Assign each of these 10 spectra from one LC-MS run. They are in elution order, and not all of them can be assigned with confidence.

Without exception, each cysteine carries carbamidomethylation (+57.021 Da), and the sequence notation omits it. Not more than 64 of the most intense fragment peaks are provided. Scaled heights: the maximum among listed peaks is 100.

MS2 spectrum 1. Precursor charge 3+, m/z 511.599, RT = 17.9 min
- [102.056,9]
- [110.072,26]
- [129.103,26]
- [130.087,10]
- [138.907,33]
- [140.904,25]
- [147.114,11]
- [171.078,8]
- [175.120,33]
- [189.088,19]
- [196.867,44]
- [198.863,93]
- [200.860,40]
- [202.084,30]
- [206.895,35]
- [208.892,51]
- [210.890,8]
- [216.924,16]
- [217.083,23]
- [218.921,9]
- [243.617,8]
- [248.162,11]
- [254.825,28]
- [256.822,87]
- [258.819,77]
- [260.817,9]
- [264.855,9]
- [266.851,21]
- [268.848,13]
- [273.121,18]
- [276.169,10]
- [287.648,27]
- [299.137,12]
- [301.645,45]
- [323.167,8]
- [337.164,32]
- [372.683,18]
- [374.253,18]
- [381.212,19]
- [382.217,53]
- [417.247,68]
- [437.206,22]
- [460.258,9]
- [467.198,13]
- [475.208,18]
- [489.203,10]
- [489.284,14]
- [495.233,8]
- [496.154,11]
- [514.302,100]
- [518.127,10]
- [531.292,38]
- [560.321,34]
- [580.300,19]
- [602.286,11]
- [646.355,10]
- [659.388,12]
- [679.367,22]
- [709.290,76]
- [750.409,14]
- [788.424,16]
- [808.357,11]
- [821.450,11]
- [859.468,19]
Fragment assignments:
- 175.120: y(1)
- 374.253: y(3)
- 489.284: y(4)
- 560.321: y(5)
- 659.388: y(6)
- 788.424: y(7)
- 859.468: y(8)
- 602.286: b(7)
- 301.645: b(7)++
- 337.164: b(8)++
- 372.683: b(9)++
- 437.206: b(10)++
- 102.056: imm E
- 110.072: imm H
Possible identities:
- GGAHAAHAAEVADAKR picked at isotope +1 [very high, 99%]
Stretches of unproven order: G1-H7, A14-K15

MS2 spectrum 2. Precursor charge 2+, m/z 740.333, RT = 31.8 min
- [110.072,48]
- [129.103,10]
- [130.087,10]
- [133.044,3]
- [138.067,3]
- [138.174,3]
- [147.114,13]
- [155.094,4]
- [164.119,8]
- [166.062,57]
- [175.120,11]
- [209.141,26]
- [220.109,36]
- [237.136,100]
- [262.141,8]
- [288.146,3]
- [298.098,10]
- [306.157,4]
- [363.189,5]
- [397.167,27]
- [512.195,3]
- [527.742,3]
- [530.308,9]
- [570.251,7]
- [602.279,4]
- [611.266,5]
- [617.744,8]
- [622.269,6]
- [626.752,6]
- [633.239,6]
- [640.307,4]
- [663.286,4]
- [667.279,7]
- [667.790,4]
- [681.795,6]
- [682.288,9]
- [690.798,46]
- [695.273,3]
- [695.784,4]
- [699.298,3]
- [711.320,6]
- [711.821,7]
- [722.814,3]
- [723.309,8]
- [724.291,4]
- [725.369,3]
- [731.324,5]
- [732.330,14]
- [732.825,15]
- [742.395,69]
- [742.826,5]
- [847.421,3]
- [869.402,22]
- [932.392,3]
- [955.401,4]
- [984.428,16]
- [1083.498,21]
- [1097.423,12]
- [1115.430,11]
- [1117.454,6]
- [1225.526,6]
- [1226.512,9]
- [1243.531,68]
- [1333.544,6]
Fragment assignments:
- 147.114: y(1)
- 262.141: y(2)
- 363.189: y(3)
- 699.298: y(6)
- 869.402: y(8)
- 984.428: y(9)
- 1083.498: y(10)
- 1243.531: y(11)
- 622.269: y(11)++
- 690.798: y(12)++
- 237.136: b(2)
- 397.167: b(3)
- 611.266: b(5)
- 932.392: b(8)
- 1333.544: b(12)
- 667.279: b(12)++
- 129.103: y(1)-H2O
- 130.087: y(1)-NH3
- 1225.526: y(11)-H2O
- 1226.512: y(11)-NH3
- 681.795: y(12)-H2O++
- 682.288: y(12)-NH3++
- 209.141: a(2)
- 731.324: p-H2O++
- 298.098: int(HC)
- 512.195: int(HCVD)
- 110.072: imm H
- 133.044: imm C(cam)
Possible identities:
- VHCVDGIEANTDK plus a sodium ion in place of a proton (+21.982 Da), site not determined [high, 90%]

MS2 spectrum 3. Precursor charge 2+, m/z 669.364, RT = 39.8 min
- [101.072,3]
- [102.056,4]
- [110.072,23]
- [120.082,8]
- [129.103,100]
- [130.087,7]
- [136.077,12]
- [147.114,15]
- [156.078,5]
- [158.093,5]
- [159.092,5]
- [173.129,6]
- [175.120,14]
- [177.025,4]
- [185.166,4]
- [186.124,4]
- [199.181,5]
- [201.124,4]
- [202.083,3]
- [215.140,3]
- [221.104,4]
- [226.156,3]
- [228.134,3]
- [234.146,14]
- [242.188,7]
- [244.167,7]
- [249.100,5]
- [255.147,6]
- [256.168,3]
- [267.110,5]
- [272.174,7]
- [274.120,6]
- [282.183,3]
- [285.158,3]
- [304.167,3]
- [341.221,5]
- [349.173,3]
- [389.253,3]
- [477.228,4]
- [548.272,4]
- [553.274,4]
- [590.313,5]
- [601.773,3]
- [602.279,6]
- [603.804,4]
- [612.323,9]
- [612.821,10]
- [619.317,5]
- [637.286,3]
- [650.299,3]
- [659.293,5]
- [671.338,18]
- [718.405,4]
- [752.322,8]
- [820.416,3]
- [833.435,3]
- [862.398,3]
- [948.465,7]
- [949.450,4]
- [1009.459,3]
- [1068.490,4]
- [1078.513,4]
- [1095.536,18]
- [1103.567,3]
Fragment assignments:
- 147.114: y(1)
- 234.146: y(2)
- 349.173: y(3)
- 477.228: y(4)
- 590.313: y(5)
- 718.405: y(6)
- 833.435: y(7)
- 948.465: y(8)
- 1095.536: y(9)
- 548.272: y(9)++
- 612.323: y(10)++
- 242.188: b(2)
- 389.253: b(3)
- 619.317: b(5)
- 1103.567: b(9)
- 129.103: y(1)-H2O
- 130.087: y(1)-NH3
- 1078.513: y(9)-NH3
- 603.804: y(10)-NH3++
- 602.279: b(5)-NH3
- 101.072: imm Q
- 120.082: imm F
- 612.821: y(10)++ 13C
Possible identities:
- IKFDDKLQDSK picked at isotope +1 [very high, 99%]
Stretches of unproven order: none

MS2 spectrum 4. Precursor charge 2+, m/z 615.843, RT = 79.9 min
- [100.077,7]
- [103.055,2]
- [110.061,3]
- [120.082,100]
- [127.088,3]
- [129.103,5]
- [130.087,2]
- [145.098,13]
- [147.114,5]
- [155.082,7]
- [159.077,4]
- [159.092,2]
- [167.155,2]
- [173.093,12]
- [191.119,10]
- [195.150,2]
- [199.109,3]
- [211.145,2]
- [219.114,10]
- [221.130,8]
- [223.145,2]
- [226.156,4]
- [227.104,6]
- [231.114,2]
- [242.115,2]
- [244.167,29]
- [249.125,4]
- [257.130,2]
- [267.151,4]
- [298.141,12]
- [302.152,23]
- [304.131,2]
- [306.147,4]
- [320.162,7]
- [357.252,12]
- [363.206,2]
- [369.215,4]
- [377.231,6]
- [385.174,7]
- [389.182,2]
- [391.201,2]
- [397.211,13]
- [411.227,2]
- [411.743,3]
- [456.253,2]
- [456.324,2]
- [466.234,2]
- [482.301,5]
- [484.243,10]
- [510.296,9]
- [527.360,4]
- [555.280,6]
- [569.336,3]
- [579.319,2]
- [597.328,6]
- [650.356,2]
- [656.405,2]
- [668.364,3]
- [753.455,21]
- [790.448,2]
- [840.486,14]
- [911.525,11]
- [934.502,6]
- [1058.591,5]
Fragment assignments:
- 147.114: y(1)
- 244.167: y(2)
- 357.252: y(3)
- 456.324: y(4)
- 527.360: y(5)
- 656.405: y(6)
- 753.455: y(7)
- 377.231: y(7)++
- 840.486: y(8)
- 911.525: y(9)
- 1058.591: y(10)
- 173.093: b(2)
- 320.162: b(3)
- 391.201: b(4)
- 129.103: y(1)-H2O
- 130.087: y(1)-NH3
- 226.156: y(2)-H2O
- 411.743: y(8)-H2O++
- 155.082: b(2)-H2O
- 302.152: b(3)-H2O
- 145.098: a(2)
- 363.206: a(4)
- 159.077: int(AS)
- 191.119: int(FA-CO)
- 199.109: int(PE-CO)
- 211.145: int(LP)
- 219.114: int(FA)
- 221.130: int(TF-CO)
- 227.104: int(PE)
- 231.114: int(TF-H2O)
- 249.125: int(TF)
- 298.141: int(PEA)
- 306.147: int(FAS)
- 385.174: int(ASPE)
- 397.211: int(PEAV)
- 510.296: int(PEAVL)
- 120.082: imm F
Possible identities:
- ATFASPEAVLPK [very high, 99%]
Stretches of unproven order: A1-T2

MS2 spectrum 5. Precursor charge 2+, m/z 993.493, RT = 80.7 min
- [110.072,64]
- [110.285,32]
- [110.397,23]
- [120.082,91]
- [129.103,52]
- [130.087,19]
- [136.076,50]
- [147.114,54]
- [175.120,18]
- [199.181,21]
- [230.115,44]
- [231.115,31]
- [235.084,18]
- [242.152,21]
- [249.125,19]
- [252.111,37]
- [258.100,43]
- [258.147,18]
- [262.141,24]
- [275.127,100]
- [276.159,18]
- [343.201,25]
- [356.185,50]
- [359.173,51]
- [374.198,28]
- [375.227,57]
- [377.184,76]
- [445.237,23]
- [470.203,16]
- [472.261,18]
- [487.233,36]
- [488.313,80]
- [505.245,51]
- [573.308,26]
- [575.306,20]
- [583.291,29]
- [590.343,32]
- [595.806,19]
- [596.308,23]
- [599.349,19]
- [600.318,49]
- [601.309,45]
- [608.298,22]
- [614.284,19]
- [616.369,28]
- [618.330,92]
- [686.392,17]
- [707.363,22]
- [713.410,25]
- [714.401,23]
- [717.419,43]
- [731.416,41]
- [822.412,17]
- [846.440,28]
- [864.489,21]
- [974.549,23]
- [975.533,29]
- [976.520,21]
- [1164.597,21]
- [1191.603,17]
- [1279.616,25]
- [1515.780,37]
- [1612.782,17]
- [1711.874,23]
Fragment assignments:
- 147.114: y(1)
- 276.159: y(2)
- 575.306: y(5)
- 1164.597: y(11)
- 1279.616: y(12)
- 1612.782: y(15)
- 1711.874: y(16)
- 275.127: b(2)
- 374.198: b(3)
- 445.237: b(4)
- 608.298: b(5)
- 707.363: b(6)
- 614.284: b(11)++
- 129.103: y(1)-H2O
- 130.087: y(1)-NH3
- 258.147: y(2)-H2O
- 356.185: b(3)-H2O
- 110.072: imm H
- 136.076: imm Y
Possible identities:
- HHVAYVN(+0.98)GYNAAIDALEK [very high, 98%]
Stretches of unproven order: G8-A11, A12-I13, D14-L16

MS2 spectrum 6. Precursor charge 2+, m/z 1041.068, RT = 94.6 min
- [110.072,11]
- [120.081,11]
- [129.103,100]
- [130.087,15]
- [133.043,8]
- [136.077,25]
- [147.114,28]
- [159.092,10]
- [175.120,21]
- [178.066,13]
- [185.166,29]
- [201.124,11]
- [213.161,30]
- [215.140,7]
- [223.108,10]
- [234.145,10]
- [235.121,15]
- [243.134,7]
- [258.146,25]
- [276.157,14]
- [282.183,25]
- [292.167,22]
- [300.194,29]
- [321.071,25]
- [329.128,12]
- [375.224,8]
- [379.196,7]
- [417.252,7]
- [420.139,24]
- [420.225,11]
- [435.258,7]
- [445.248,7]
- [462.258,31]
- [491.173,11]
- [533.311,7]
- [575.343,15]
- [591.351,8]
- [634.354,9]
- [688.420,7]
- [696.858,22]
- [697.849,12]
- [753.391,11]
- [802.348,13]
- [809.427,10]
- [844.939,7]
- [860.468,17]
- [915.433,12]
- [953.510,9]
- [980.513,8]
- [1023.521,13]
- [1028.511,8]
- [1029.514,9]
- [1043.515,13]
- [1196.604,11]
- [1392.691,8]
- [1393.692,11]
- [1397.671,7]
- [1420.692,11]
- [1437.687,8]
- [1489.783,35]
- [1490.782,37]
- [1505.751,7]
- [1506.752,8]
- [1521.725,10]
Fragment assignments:
- 147.114: y(1)
- 276.157: y(2)
- 375.224: y(3)
- 462.258: y(4)
- 575.343: y(5)
- 688.420: y(6)
- 980.513: y(8)
- 1489.783: y(12)
- 809.427: y(13)++
- 213.161: b(2)
- 300.194: b(3)
- 591.351: b(5)
- 953.510: b(8)
- 1392.691: b(11)
- 696.858: b(11)++
- 1505.751: b(12)
- 753.391: b(12)++
- 129.103: y(1)-H2O
- 130.087: y(1)-NH3
- 258.146: y(2)-H2O
- 282.183: b(3)-H2O
- 445.248: b(4)-H2O
- 844.939: b(14)-NH3++
- 185.166: a(2)
- 201.124: int(LS)
- 215.140: int(EI-CO)
- 235.121: int(PH)
- 243.134: int(EI)
- 292.167: int(YK)
- 379.196: int(SYK)
- 110.072: imm H
- 120.081: imm F
- 136.077: imm Y
- 1393.692: b(11) 13C
- 1490.782: y(12) 13C
- 1506.752: b(12) 13C
Possible identities:
- VLSYKPHQFYEILSVEK picked at isotope +1 [very high, 99%]
Stretches of unproven order: V1-L2, P6-Q8, Y10-E11

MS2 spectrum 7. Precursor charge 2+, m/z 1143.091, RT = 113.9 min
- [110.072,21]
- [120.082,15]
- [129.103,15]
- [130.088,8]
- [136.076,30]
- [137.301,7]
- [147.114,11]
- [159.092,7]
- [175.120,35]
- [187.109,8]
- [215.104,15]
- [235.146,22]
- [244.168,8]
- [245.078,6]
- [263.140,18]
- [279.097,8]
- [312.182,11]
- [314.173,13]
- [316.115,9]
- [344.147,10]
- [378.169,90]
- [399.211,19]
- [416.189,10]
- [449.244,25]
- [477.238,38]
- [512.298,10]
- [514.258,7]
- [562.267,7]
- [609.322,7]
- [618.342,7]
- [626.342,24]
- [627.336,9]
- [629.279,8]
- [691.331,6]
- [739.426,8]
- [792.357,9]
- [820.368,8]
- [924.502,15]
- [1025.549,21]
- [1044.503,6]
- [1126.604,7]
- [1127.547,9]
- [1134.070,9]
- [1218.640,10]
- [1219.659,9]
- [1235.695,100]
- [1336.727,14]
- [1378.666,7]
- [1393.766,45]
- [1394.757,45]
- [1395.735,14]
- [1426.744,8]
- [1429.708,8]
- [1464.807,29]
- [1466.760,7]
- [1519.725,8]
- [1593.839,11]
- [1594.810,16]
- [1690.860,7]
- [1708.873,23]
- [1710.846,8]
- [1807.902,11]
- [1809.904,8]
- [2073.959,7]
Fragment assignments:
- 175.120: y(1)
- 312.182: y(2)
- 399.211: y(3)
- 512.298: y(4)
- 626.342: y(5)
- 739.426: y(6)
- 924.502: y(8)
- 1025.549: y(9)
- 1235.695: y(11)
- 618.342: y(11)++
- 1336.727: y(12)
- 1393.766: y(13)
- 1464.807: y(14)
- 1593.839: y(15)
- 1708.873: y(16)
- 263.140: b(2)
- 378.169: b(3)
- 477.238: b(4)
- 691.331: b(6)
- 820.368: b(7)
- 609.322: y(5)-NH3
- 1690.860: y(16)-H2O
- 235.146: a(2)
- 449.244: a(4)
- 1134.070: p-NH3++
- 187.109: int(DV-CO)
- 215.104: int(DV)
- 245.078: int(DE)
- 279.097: int(YD)
- 314.173: int(DVV)
- 316.115: int(DEA)
- 344.147: int(VDE)
- 110.072: imm H
- 136.076: imm Y
Possible identities:
- VYDVVDEAGTPLTNAINLSHR picked at isotope +1 [very high, 99%]
Stretches of unproven order: V1-Y2, P11-L12, N14-A15

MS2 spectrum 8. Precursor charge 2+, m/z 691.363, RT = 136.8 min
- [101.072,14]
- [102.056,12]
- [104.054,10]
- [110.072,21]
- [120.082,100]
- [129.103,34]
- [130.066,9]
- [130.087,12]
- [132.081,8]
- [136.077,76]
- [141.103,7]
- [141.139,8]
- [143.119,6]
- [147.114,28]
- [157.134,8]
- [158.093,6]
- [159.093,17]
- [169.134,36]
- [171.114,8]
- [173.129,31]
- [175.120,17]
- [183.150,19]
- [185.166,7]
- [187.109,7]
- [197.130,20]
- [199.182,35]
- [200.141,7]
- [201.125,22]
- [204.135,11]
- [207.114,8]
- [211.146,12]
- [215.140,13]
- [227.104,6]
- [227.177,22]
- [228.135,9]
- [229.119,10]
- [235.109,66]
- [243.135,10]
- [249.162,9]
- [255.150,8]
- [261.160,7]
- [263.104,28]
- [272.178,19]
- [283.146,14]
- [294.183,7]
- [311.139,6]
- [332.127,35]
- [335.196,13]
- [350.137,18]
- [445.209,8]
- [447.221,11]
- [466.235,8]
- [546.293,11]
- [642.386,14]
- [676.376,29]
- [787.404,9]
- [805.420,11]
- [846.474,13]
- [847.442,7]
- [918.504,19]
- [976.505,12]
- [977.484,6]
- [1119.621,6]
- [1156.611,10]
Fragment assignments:
- 147.114: y(1)
- 335.196: y(3)
- 466.235: y(4)
- 676.376: y(6)
- 805.420: y(7)
- 918.504: y(8)
- 263.104: b(2)
- 350.137: b(3)
- 129.103: y(1)-H2O
- 130.087: y(1)-NH3
- 787.404: y(7)-H2O
- 332.127: b(3)-H2O
- 445.209: b(4)-H2O
- 235.109: a(2)
- 102.056: imm E
- 104.054: imm M
- 120.082: imm F
Possible identities:
- DFSILEPIMSTK picked at isotope +1 [very high, 99%]
Stretches of unproven order: D1-F2, P7-I8, S10-T11

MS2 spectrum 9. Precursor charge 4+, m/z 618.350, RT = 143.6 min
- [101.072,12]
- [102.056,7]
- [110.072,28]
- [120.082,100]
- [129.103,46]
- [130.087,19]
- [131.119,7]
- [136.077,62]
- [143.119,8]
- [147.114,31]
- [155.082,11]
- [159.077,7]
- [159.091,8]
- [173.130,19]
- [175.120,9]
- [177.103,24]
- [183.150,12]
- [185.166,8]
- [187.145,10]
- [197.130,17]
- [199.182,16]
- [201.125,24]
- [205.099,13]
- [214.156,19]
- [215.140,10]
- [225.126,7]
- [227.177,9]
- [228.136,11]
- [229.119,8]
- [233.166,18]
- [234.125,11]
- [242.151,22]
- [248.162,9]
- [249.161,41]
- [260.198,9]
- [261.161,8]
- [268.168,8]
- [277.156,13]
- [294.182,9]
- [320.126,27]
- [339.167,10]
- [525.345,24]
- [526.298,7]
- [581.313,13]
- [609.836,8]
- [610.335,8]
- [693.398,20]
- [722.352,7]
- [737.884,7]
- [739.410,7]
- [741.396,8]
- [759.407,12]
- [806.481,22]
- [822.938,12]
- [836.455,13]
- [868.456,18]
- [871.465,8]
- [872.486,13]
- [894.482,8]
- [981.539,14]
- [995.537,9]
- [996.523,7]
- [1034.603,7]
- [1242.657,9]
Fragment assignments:
- 147.114: y(1)
- 260.198: y(2)
- 526.298: y(4)
- 739.410: y(6)
- 868.456: y(7)
- 981.539: y(8)
- 1242.657: y(10)
- 759.407: b(7)
- 872.486: b(8)
- 129.103: y(1)-H2O
- 130.087: y(1)-NH3
- 741.396: b(7)-H2O
- 101.072: imm Q
- 102.056: imm E
- 110.072: imm H
- 120.082: imm F
Possible identities:
- IKFPDASILQINFIENVHEIK picked at isotope +2 [high, 90%]
Stretches of unproven order: I1-S7, L9-I11, N12-F13, N16-V17, H18-E19

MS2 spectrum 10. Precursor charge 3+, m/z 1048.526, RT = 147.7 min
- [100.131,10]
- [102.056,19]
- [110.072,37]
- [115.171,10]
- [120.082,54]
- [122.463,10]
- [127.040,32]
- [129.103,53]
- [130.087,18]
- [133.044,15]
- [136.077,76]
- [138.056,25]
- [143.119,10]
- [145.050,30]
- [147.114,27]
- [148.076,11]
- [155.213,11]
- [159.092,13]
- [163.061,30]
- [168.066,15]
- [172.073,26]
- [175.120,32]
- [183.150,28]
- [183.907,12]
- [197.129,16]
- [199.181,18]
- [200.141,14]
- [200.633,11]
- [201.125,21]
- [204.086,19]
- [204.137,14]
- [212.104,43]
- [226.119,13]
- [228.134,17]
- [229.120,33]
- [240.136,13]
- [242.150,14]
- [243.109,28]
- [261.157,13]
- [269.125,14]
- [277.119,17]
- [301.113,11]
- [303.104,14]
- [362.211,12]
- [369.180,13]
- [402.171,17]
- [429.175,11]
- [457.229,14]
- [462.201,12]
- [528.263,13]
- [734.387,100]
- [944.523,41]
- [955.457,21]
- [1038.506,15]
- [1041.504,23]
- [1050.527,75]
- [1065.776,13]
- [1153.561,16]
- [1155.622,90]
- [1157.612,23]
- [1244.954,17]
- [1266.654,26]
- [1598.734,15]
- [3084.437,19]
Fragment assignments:
- 147.114: y(1)
- 261.157: y(2)
- 734.387: y(7)
- 944.523: y(9)
- 1155.622: y(11)
- 1157.612: y(21)++
- 172.073: b(2)
- 243.109: b(3)
- 129.103: y(1)-H2O
- 130.087: y(1)-NH3
- 1266.654: y(12)-NH3
- 226.119: int(PAG)
- 301.113: int(GEN)
- 457.229: int(DIDL)
- 102.056: imm E
- 120.082: imm F
- 136.077: imm Y
Possible identities:
- GNAAGNDIDLLDLYGENIQPNPLPAGFTNK picked at isotope +2 [low, 60%]
- GNAAGN(+0.98)DIDLLDLYGENIQPNPLPAGFTNK picked at isotope +1 [very low, 25%]
- GNAAGNDIDLLDLYGEN(+0.98)IQPNPLPAGFTNK picked at isotope +1 [very low, 5%]
A deamidated peptide is hard to tell from a heavier isotope of the unmodified one.

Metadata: Source species: Candida albicans. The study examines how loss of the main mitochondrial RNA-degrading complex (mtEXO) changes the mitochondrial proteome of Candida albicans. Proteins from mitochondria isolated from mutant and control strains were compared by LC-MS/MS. Experimental condition: material: isolated mitochondria; extract: FASP trypsin digest. Proteins were subjected to digestion with trypsin. The peptide ions were fragmented by HCD; the mass spectrometer was LTQ Orbitrap Elite.